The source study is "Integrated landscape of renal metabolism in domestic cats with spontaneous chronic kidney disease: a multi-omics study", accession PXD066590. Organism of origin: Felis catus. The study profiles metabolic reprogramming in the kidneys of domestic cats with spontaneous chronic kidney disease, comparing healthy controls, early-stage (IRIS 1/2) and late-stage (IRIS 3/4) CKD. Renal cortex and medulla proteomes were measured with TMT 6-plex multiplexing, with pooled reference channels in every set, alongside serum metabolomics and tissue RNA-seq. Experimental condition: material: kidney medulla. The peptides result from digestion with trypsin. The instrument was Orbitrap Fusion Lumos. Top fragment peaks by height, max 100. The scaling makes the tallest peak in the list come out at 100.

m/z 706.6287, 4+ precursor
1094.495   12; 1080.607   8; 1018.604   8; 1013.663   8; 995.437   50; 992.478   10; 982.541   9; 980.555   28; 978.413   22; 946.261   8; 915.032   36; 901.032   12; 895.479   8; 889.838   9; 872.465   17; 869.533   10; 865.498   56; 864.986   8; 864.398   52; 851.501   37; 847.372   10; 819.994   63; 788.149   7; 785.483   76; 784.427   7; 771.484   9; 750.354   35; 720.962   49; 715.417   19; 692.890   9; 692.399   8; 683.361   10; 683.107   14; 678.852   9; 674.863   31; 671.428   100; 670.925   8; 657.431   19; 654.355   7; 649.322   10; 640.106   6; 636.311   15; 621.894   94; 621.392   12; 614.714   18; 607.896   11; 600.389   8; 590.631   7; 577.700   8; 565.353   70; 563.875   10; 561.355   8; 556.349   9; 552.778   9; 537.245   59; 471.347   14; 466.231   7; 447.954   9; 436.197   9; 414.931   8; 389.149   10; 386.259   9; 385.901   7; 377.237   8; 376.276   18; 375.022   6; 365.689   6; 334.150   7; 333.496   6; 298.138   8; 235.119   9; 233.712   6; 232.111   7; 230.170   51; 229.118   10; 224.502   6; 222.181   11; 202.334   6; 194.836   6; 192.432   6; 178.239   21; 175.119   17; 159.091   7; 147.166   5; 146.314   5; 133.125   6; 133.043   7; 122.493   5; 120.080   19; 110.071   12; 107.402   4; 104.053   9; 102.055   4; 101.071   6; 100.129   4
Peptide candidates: {"K(+229.16)LEDGK(+229.16)LVVEC(+57.02)VMNNVTC(+57.02)TR": "95%"}
Mass error: -0.1 ppm | Bonds covered: 16 of 19 | Residues the ladder does not order: K1-L2, G5-K6, C18-T19
Annotation:
- y1, 175.119
- y3, 436.197
- y4, 537.245
- y5, 636.311
- y6, 750.354
- y7, 864.398
- y8, 995.437
- b2, 471.347
- b3, 600.389
- b4, 715.417
- b6++, 565.353
- b6+++, 377.237
- b7++, 621.894
- b7+++, 414.931
- b8++, 671.428
- b8+++, 447.954
- b9++, 720.962
- b10++, 785.483
- b11++, 865.498
- b12++, 915.032
- b13++, 980.555
- y7-NH3, 847.372
- y8-NH3, 978.413
- b6-H2O++, 556.349
- int. VE, 229.118
- int. VEC(+57.02), 389.149
- immonium E, 102.055
- immonium M, 104.053
- immonium C(cam), 133.043
- cleaved tag, 230.170